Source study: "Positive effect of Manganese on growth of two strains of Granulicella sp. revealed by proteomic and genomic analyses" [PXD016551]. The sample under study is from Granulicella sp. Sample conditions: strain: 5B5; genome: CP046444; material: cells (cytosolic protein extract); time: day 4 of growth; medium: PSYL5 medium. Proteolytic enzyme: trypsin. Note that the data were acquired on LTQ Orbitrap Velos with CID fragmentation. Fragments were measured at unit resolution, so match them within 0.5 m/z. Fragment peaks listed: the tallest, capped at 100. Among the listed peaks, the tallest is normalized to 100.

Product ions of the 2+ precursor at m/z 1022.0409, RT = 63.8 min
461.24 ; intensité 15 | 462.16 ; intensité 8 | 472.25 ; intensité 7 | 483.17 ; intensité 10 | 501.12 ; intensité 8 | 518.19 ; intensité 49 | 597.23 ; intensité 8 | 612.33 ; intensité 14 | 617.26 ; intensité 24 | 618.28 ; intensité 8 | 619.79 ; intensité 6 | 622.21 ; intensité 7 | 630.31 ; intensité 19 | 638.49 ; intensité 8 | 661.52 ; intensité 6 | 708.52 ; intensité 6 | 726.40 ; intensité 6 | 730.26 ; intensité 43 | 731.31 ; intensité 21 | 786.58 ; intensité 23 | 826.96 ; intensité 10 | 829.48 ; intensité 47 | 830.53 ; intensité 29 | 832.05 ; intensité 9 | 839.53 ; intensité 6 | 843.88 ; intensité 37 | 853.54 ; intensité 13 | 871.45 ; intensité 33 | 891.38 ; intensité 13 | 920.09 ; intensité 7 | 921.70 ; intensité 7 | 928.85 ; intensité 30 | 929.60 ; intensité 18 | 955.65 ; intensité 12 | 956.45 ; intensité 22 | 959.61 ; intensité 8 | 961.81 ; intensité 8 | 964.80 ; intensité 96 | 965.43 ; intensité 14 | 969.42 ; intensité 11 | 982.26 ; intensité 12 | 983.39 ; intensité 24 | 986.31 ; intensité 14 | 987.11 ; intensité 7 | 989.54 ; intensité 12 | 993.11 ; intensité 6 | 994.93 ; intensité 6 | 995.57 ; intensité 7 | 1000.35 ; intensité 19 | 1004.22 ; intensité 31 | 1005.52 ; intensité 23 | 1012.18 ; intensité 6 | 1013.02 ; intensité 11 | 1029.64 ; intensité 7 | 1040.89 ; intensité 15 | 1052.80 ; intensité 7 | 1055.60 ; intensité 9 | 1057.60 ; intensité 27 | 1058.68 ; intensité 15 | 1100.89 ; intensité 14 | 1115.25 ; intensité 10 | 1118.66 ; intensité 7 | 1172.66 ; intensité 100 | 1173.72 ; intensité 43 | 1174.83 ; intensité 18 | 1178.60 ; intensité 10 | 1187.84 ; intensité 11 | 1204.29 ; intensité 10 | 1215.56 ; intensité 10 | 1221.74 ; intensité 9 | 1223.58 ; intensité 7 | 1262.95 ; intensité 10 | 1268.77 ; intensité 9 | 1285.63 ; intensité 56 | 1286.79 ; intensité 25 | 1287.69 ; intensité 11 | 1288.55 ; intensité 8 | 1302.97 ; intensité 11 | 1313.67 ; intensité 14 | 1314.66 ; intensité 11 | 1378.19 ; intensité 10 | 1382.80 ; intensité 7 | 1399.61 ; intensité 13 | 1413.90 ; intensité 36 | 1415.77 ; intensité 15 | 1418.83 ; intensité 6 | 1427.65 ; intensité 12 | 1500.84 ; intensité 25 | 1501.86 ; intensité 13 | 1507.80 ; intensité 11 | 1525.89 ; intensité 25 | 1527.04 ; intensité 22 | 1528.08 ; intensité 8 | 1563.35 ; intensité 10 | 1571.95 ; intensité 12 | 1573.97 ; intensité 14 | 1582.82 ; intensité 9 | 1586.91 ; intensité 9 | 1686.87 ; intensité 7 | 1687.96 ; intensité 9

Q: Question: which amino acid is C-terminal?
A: It is arginine (R).

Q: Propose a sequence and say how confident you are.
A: {"DAGIDASKIDEVVLVGGQTR": "99%"}

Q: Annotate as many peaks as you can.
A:
461.24  y4
472.25  b5
501.12  y5-NH3
518.19  y5
612.33  b7-H2O
617.26  y6
618.28  y6 iso1
630.31  b7
730.26  y7
731.31  y7 iso1
786.58  y15²⁺
829.48  y8
830.53  y8 iso1
843.88  y16²⁺
853.54  b9-H2O
871.45  b9
920.09  y18-H2O²⁺
964.80  y19²⁺
969.42  b10-NH3
986.31  b10
987.11  b10 iso1
1013.02  precursor-H2O²⁺
1057.60  y10
1058.68  y10 iso1
1172.66  y11
1173.72  y11 iso1
1268.77  y12-NH3
1285.63  y12
1286.79  y12 iso1
1313.67  b13
1314.66  b13 iso1
1413.90  y13
1500.84  y14
1501.86  y14 iso1
1507.80  b15-H2O
1525.89  b15
1527.04  b15 iso1
1571.95  y15
1582.82  b16
1686.87  y16
1687.96  y16 iso1

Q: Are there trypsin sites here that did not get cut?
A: Missed cleavages: 1; C-terminal to K8.